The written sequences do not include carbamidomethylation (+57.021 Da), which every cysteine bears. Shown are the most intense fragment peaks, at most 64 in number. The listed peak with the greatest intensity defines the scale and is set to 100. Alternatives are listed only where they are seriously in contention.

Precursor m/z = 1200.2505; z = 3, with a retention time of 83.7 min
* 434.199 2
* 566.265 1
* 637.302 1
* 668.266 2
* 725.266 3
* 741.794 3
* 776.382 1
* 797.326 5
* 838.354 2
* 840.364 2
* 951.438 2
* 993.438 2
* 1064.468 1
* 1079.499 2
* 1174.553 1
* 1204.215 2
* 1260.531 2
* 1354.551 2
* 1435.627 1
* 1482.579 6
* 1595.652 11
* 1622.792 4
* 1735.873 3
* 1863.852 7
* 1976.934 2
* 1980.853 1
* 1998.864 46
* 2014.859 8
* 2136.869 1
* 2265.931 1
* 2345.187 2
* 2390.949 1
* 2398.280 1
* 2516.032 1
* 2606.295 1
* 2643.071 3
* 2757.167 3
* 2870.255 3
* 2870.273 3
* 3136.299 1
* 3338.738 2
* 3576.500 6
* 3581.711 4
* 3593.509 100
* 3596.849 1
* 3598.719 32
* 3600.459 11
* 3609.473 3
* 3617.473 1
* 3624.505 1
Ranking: {"NHLESEPISTTITQAIPSPTNLNFPEVGSDSM[Oxidation]R": "60%"}
Precursor neutral mass: 3597.730 Da
Interpreted peaks:
mz,ion
668.266,y6
776.382,b14(2+)
993.438,y9
1079.499,y20-H2O(2+)
1622.792,b15
1735.873,b16
1863.852,y17
1976.934,y18
2345.187,b22
2606.295,b24
3598.719,precursor

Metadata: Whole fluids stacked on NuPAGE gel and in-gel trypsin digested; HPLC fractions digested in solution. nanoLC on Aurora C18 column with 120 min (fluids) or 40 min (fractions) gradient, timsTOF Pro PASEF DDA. The proteins were cleaved with trypsin. Tandem mass spectra were obtained on timsTOF Pro.